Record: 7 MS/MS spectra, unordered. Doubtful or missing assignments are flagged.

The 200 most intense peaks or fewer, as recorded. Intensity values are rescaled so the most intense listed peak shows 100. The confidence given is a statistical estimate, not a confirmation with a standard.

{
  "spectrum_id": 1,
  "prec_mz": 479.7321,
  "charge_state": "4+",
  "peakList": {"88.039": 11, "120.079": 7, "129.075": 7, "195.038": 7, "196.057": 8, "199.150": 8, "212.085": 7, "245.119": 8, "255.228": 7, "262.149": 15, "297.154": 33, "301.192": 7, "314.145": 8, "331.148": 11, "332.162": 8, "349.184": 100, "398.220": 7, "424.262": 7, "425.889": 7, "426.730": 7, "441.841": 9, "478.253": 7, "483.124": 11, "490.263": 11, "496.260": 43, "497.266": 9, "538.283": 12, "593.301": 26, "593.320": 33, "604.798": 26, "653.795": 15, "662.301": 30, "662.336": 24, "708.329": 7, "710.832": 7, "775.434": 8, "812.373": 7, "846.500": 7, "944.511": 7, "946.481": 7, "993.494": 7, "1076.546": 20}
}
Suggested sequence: DNN(+0.98)HRELLTNDPFSSR
Confidence: very weak, 35%
Not ruled out: DN(+0.98)NHRELLTNDPFSSR [very weak, 35%]; DNNHRELLTN(+0.98)DPFSSR [very weak, 15%]; something unlisted [very weak, 15%]
The doubt is over which residue is modified.
Fragment ions under the best match: 88.039 -> a1; 120.079 -> imm F; 262.149 -> y2; 297.154 -> y5²⁺; 332.162 -> y3-NH3; 349.184 -> y3; 496.260 -> y4; 497.266 -> y4+i; 593.301 -> y5; 604.798 -> b10²⁺; 653.795 -> b11-NH3²⁺; 662.301 -> b11²⁺; 708.329 -> y6; 710.832 -> b12²⁺; 993.494 -> b8

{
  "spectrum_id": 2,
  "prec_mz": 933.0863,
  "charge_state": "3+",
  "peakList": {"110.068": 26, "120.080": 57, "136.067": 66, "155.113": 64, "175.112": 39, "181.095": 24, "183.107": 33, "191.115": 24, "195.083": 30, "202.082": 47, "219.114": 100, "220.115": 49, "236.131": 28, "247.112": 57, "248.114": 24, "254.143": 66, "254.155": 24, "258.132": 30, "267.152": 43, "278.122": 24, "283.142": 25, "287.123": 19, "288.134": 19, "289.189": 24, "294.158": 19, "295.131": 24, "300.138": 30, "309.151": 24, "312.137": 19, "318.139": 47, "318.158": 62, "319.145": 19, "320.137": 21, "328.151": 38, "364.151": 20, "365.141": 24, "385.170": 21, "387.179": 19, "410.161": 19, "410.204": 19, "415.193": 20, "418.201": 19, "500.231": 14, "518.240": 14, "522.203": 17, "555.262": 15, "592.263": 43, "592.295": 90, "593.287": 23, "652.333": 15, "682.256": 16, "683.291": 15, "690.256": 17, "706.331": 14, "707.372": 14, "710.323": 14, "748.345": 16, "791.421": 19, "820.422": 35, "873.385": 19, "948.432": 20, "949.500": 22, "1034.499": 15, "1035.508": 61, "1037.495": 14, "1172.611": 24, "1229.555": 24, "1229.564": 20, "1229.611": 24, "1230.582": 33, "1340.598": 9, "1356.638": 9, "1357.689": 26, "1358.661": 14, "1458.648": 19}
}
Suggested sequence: M(+15.99)VAFSNYFFDTTQGHSQINGC(+57.02)TVR selected as M+1
Confidence: weak, 40%
Not ruled out: M(+15.99)VAFSN(+0.98)YFFDTTQGHSQINGC(+57.02)TVR [very weak, 15%]; M(+15.99)VAFSNYFFDTTQGHSQ(+0.98)INGC(+57.02)TVR [very weak, 5%]; something unlisted [weak, 40%]
Fragment ions under the best match: 110.068 -> imm H; 120.080 -> imm F; 219.114 -> a2; 247.112 -> b2; 248.114 -> b2+i; 288.134 -> y5-NH3²⁺; 300.138 -> b3-H2O; 364.151 -> FDT internal; 410.204 -> y7²⁺; 518.240 -> y4-NH3; 592.295 -> y5; 706.331 -> y6; 1034.499 -> y9; 1035.508 -> y9+i; 1356.638 -> y12

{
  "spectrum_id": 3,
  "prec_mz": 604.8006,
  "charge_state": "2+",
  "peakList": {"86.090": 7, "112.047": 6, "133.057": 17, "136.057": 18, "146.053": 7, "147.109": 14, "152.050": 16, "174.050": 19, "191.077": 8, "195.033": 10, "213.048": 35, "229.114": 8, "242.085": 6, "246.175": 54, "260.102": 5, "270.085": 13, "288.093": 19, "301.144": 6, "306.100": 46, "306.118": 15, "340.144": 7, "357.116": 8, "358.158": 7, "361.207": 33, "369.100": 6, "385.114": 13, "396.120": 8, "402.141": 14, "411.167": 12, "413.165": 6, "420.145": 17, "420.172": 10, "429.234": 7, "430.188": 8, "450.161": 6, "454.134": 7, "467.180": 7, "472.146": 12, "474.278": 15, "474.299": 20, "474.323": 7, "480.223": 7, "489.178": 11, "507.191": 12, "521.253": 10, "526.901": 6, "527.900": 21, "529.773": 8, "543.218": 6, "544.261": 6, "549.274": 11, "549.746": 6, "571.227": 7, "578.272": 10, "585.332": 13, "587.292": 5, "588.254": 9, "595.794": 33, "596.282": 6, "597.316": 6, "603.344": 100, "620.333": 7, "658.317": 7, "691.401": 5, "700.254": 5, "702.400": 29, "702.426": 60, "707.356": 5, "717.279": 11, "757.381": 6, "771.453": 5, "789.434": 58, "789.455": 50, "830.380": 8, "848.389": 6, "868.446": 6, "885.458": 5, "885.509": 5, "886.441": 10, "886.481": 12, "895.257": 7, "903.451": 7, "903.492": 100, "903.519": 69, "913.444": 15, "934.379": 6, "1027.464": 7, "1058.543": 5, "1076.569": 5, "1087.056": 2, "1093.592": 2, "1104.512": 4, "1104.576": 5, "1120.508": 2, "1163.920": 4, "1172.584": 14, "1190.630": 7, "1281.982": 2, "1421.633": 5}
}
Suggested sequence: DW(+3.99)NSVEIDVK
Confidence: strong, 90%
Not ruled out: none in contention
Modifications: oxidation to kynurenine on W2
Theoretical neutral mass: 1207.5721 Da
Backbone bonds with an ion: 5 of 9
Fragment ions: 288.093 -> b2-H2O; 361.207 -> y3; 402.141 -> b3-H2O; 420.145 -> b3; 429.234 -> SVEI internal; 474.299 -> y4; 489.178 -> b4-H2O; 507.191 -> b4; 585.332 -> y5-H2O; 588.254 -> b5-H2O; 595.794 -> precursor-H2O²⁺; 596.282 -> precursor-NH3²⁺; 702.400 -> y6; 717.279 -> b6-H2O; 789.434 -> y7; 830.380 -> b7-H2O; 848.389 -> b7; 885.458 -> y8-H2O; 886.441 -> y8-NH3; 903.492 -> y8

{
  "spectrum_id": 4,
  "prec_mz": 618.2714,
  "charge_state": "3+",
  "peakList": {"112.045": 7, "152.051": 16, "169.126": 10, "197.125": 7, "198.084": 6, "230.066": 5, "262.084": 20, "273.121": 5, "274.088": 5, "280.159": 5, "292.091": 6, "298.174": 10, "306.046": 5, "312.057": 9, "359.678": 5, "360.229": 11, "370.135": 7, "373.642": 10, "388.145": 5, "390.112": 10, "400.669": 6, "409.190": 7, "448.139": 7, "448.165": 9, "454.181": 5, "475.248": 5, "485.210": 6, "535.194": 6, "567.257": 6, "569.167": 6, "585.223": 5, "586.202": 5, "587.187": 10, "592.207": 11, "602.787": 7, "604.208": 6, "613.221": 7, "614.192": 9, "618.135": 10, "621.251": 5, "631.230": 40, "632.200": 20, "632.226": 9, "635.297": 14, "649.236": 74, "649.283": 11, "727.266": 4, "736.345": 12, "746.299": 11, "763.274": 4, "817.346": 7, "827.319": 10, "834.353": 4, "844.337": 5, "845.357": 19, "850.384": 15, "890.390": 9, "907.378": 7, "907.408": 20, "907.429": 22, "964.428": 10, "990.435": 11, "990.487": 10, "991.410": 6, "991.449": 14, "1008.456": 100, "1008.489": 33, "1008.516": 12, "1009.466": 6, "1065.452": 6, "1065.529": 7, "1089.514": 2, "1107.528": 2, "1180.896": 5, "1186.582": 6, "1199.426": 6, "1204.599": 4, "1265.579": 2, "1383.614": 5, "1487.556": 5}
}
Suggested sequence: (+57.02)-GM(+15.99)GESNPVTGNTC(+57.02)DNVK
Confidence: moderate, 75%
Not ruled out: something unlisted [very weak, 25%]
Fragment ions: 273.121 -> TGN internal; 360.229 -> y3; 390.112 -> C(+57.02)DN internal; 535.194 -> b5; 602.787 -> y11²⁺; 631.230 -> b6-H2O; 632.200 -> b6-NH3; 635.297 -> y5; 649.236 -> b6; 736.345 -> y6; 746.299 -> b7; 845.357 -> b8; 850.384 -> y7; 890.390 -> y8-NH3; 907.408 -> y8; 990.435 -> y9-H2O; 1008.456 -> y9; 1009.466 -> y9+i; 1089.514 -> y10-H2O; 1107.528 -> y10; 1186.582 -> y11-H2O

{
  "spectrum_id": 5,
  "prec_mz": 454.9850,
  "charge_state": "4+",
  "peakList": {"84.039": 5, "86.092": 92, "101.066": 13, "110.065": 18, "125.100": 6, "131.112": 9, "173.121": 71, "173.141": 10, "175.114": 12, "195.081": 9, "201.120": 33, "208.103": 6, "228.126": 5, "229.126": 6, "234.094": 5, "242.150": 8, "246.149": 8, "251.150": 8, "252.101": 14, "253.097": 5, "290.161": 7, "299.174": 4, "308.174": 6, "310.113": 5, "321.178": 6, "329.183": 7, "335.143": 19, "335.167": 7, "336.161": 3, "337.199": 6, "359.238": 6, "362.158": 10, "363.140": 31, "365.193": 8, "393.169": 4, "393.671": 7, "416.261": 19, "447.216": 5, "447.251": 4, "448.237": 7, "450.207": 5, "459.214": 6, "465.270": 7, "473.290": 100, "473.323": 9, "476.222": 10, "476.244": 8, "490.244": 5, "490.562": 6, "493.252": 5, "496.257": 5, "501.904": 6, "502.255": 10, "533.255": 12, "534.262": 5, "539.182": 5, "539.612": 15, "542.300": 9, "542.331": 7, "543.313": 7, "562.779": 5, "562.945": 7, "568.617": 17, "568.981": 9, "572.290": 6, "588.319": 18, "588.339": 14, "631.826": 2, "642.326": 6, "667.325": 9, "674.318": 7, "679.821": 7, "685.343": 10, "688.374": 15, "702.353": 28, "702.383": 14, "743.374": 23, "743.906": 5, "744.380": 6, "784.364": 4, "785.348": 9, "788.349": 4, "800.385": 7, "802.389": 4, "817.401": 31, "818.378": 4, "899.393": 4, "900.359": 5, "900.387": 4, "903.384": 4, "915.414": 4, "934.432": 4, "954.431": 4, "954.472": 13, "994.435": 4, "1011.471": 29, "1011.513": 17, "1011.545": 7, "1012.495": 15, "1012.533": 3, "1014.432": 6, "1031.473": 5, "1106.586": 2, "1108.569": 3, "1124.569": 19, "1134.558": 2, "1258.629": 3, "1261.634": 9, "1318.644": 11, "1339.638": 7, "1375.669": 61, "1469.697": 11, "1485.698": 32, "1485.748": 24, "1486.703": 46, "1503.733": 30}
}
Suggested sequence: LSIQGGHLGHDNN(+0.98)GGIAR
Confidence: very strong, 98%
Not ruled out: none in contention
Modifications: deamidation on N13
Theoretical neutral mass: 1815.8976 Da
Backbone bonds with an ion: 15 of 17
Fragment ions: 201.120 -> b2; 229.126 -> y2-NH3; 242.150 -> GIA internal; 299.174 -> IQG internal; 308.174 -> GHL internal; 329.183 -> SIQ internal; 359.238 -> y3; 365.193 -> GGHL internal; 416.261 -> y4; 459.214 -> y14³⁺; 473.290 -> y5; 501.904 -> y15³⁺; 539.612 -> y16³⁺; 562.779 -> y11²⁺; 568.617 -> y17³⁺; 588.319 -> y6; 679.821 -> y14-NH3²⁺; 685.343 -> y7-NH3; 702.353 -> y7; 800.385 -> y16-NH3²⁺; 817.401 -> y8; 954.431 -> y9; 994.435 -> y10-NH3; 1011.471 -> y10; 1124.569 -> y11; 1261.634 -> y12; 1318.644 -> y13; 1375.669 -> y14; 1485.698 -> y15-H2O; 1486.703 -> y15-NH3; 1503.733 -> y15

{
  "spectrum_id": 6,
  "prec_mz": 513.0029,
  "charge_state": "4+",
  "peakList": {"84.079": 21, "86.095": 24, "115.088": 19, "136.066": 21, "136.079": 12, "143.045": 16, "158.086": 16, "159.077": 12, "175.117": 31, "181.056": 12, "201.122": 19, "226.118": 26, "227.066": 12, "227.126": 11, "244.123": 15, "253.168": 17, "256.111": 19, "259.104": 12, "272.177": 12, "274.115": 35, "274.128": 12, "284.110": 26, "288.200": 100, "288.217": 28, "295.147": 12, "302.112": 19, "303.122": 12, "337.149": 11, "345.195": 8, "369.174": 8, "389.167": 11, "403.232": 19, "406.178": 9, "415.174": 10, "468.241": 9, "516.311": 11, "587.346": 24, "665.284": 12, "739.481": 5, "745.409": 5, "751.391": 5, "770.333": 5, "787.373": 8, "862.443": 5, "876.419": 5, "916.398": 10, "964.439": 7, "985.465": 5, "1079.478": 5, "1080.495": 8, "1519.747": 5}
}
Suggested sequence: N(+0.98)WIDKEEYPQSAAIDLR
Confidence: very strong, 98%
Not ruled out: none in contention
Modifications: deamidation on N1
Theoretical neutral mass: 2047.9851 Da
Backbone bonds with an ion: 11 of 16
Fragment ions: 84.079 -> imm K-NH3; 86.095 -> imm L/I; 175.117 -> y1; 274.115 -> a2; 288.200 -> y2; 302.112 -> b2; 403.232 -> y3; 516.311 -> y4; 587.346 -> y5; 745.409 -> y7; 751.391 -> y13-H2O²⁺; 770.333 -> b6-NH3; 787.373 -> b6; 916.398 -> b7; 1079.478 -> b8; 1519.747 -> y13

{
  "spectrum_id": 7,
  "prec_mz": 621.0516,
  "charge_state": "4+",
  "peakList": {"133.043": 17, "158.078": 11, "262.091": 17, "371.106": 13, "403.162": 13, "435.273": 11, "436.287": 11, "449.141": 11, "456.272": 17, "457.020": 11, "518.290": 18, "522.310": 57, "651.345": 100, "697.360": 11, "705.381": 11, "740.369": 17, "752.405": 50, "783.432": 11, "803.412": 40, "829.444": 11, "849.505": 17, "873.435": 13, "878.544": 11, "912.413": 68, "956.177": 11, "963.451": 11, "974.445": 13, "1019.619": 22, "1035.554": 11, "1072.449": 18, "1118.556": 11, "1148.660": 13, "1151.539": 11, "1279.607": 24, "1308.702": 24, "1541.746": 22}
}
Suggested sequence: IPVVW(+3.99)IHGLEC(+57.02)TC(+57.02)C(+57.02)TESFIR
Confidence: moderate, 80%
Not ruled out: something unlisted [very weak, 20%]
Fragment ions: 133.043 -> imm C(cam); 262.091 -> C(+57.02)T internal; 435.273 -> y3; 522.310 -> y4; 651.345 -> y5; 705.381 -> b12²⁺; 752.405 -> y6; 849.505 -> b7; 912.413 -> y7; 1019.619 -> b9; 1072.449 -> y8; 1148.660 -> b10; 1308.702 -> b11

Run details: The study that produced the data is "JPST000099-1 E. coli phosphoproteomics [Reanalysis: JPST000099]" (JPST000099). The biological material was derived from Escherichia coli. Proteins were digested with trypsin. Data acquired on TripleTOF 5600.